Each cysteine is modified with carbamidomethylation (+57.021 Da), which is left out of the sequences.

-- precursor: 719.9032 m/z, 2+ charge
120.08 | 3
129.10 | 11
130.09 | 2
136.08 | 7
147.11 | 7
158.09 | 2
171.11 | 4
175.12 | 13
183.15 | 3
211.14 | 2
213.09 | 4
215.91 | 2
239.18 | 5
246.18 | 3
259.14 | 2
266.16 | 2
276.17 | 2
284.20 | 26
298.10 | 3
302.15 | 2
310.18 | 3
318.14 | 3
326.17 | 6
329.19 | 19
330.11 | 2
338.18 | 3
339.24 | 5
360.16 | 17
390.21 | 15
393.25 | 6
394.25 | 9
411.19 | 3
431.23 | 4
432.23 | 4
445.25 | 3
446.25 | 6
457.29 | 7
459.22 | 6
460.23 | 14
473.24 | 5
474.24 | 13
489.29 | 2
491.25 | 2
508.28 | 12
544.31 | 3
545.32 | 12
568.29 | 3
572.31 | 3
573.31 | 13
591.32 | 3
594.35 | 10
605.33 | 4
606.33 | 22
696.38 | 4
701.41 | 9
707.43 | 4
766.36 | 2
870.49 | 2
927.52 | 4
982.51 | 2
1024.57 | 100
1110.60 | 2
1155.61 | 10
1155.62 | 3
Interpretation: IGIMPGYIHKPGR
Reliability: near certain
Not ruled out: n/a
PTMs: none | Molecular formula: C66H107N19O15S | Calculated mass: 1437.7915 Da | Intensity explained: 46% | Backbone bonds with an ion: 10 of 12 | Source protein: Succinate--CoA ligase [ADP-forming] subunit alpha, mitochondrial (LOC100843332, I1GT20) | Residues: 166-178 | Species: Brachypodium distachyon | Measured neutral mass: 1437.792 Da
Ion assignments: y1 = 175.12 | y3 = 329.19 | y4 = 457.29 | y5 = 594.35 | y6 = 707.43 | y7 = 870.49 | y8 = 927.52 | y9 = 1024.57 | y10 = 1155.61 | b2 = 171.11 | b3 = 284.20 | y1-NH3 = 158.09 | internal HK = 266.16 | internal GIM = 302.15 | internal PGY = 318.14 | internal PGYI = 431.23 | internal PGYIH = 568.29 | internal PGYIHK = 696.38 | immonium Y = 136.08

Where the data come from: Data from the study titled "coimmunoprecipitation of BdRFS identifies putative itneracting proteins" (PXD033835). The sample comes from Brachypodium distachyon. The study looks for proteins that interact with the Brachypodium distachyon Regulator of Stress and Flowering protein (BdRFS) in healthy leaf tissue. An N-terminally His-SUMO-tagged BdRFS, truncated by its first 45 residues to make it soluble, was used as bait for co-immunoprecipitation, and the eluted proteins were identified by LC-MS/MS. Sample conditions: material: leaf; health: healthy; extract: co-immunoprecipitation eluate, in-gel trypsin digest. For digestion, trypsin was used. Acquisition was done on Q Exactive HF. Peaks come from MaxQuant's processed lists, in which most multiply charged fragments are given as 1+.